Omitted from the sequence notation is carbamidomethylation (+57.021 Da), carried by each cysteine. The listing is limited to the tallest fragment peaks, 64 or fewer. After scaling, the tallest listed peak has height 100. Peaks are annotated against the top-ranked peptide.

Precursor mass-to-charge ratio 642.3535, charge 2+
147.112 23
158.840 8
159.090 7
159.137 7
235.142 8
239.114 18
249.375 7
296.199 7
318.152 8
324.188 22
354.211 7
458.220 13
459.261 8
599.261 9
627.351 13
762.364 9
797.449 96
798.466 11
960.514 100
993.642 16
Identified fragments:
- 147.112: y1
- 239.114: internal HT
- 296.199: a3
- 324.188: b3
- 627.351: y5
- 797.449: y7
- 960.514: y8
Leading candidate: (-17.03)-QLVYGLEHTLK
Confidence: 90%
Close rivals: none found
Modified residues: cyclisation to pyroglutamate on the N-terminus | Precursor mass error: +0.2 ppm | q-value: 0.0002 | Protein: RRM domain-containing protein (cfim-2, C1P629) | Location: 432-442 | Measured neutral mass: 1282.692 Da

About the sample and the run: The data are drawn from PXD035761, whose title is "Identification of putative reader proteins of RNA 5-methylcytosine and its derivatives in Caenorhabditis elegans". organism=Caenorhabditis elegans. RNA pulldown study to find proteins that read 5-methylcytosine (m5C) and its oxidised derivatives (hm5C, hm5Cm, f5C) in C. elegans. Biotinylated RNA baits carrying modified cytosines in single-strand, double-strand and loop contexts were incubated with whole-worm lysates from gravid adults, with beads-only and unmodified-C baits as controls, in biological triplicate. Conditions of this sample: material: whole worm lysate, RNA bait pulldown; time: gravid adult; medium: NGM plates with E. coli HB101. Proteins were cut into peptides with trypsin. The peptides were measured on Q Exactive. Multiply charged fragments may be listed at their singly charged m/z, since the data were charge-deconvoluted.